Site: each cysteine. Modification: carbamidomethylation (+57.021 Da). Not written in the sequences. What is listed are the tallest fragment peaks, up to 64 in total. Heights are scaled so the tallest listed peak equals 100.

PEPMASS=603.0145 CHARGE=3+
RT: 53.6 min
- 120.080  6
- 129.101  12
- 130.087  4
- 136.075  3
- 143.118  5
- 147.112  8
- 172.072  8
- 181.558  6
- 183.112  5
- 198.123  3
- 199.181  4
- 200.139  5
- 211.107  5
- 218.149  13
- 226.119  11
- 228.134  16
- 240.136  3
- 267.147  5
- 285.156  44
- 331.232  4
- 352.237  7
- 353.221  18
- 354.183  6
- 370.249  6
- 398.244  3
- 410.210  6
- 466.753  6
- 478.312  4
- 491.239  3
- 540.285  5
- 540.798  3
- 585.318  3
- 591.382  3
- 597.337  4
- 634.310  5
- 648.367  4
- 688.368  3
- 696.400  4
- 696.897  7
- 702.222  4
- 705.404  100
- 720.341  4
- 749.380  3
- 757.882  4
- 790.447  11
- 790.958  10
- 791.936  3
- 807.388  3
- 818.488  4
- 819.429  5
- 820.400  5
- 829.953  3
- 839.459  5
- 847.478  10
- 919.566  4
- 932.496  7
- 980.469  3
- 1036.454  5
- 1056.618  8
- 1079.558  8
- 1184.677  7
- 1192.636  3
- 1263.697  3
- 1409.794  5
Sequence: INGIPQQHTQVLFIAK (99%)
Molecular formula: C83H135N23O22
Monoisotopic mass: 1806.0152 Da
Share of listed intensity explained: 65%
Backbone bonds with an ion: 12 of 15
From protein: Cell adhesion molecule CEACAM5 (CEACAM5, P06731)
What each peak is:
- 120.080  6 = imm(F)
- 129.101  12 = y1-H2O
- 130.087  4 = y1-NH3
- 136.075  3 = n/a
- 143.118  5 = n/a
- 147.112  8 = y1
- 172.072  8 = internal-NG
- 181.558  6 = n/a
- 183.112  5 = n/a
- 198.123  3 = internal-PQ-CO
- 199.181  4 = n/a
- 200.139  5 = a2
- 211.107  5 = b2-NH3
- 218.149  13 = y2
- 226.119  11 = internal-PQ
- 228.134  16 = b2
- 240.136  3 = n/a
- 267.147  5 = b3-H2O
- 285.156  44 = b3
- 331.232  4 = y3
- 352.237  7 = n/a
- 353.221  18 = n/a
- 354.183  6 = n/a
- 370.249  6 = n/a
- 398.244  3 = b4
- 410.210  6 = n/a
- 466.753  6 = n/a
- 478.312  4 = y4
- 491.239  3 = internal-PQQH
- 540.285  5 = n/a
- 540.798  3 = n/a
- 585.318  3 = n/a
- 591.382  3 = y5
- 597.337  4 = precursor-NH3+++
- 634.310  5 = n/a
- 648.367  4 = y11-NH3++
- 688.368  3 = n/a
- 696.400  4 = y12-H2O++
- 696.897  7 = y12-NH3++
- 702.222  4 = n/a
- 705.404  100 = y12++
- 720.341  4 = internal-PQQHTQ
- 749.380  3 = n/a
- 757.882  4 = n/a
- 790.447  11 = y14++
- 790.958  10 = n/a
- 791.936  3 = n/a
- 807.388  3 = n/a
- 818.488  4 = n/a
- 819.429  5 = n/a
- 820.400  5 = n/a
- 829.953  3 = n/a
- 839.459  5 = n/a
- 847.478  10 = y15++
- 919.566  4 = y8
- 932.496  7 = n/a
- 980.469  3 = n/a
- 1036.454  5 = n/a
- 1056.618  8 = y9
- 1079.558  8 = n/a
- 1184.677  7 = y10
- 1192.636  3 = n/a
- 1263.697  3 = n/a
- 1409.794  5 = y12

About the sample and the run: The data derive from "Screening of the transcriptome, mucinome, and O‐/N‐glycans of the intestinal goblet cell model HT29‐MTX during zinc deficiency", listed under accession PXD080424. The biological material was derived from Homo sapiens. The peptides result from digestion with trypsin. Instrument and fragmentation method: Orbitrap Eclipse, HCD.